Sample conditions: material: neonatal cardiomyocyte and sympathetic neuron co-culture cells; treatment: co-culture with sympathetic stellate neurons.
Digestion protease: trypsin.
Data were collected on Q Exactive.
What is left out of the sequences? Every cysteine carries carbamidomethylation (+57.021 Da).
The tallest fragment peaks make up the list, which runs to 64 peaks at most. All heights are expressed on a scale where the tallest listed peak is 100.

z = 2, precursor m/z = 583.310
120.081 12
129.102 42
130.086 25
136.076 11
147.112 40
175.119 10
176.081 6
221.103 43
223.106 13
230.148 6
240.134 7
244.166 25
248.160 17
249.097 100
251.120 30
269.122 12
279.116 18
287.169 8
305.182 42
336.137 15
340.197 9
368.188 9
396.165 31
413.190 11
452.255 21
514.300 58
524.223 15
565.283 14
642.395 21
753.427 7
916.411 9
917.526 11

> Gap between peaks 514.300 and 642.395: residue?
Between the peaks lies a gap of 128.095, matching lysine (K), for which the residue mass is 128.095.

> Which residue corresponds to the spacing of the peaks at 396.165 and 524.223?
The gap is 128.058, which matches glutamine (Q), residue mass 128.059.

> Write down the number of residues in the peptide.
The peptide is 10 residues long.

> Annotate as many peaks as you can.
{"y1": 147.112, "y5": 514.300, "y6": 642.395, "y8": 917.526, "b2": 249.097, "b3": 396.165, "b4": 524.223, "y1-H2O": 129.102, "y1-NH3": 130.086, "y7-NH3": 753.427, "a2": 221.103, "int(PGN)": 269.122, "int(HFQ)": 413.190, "immonium F": 120.081}

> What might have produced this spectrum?
[-17.0265]-QHFQKPGNVK
Match confidence: high, 99%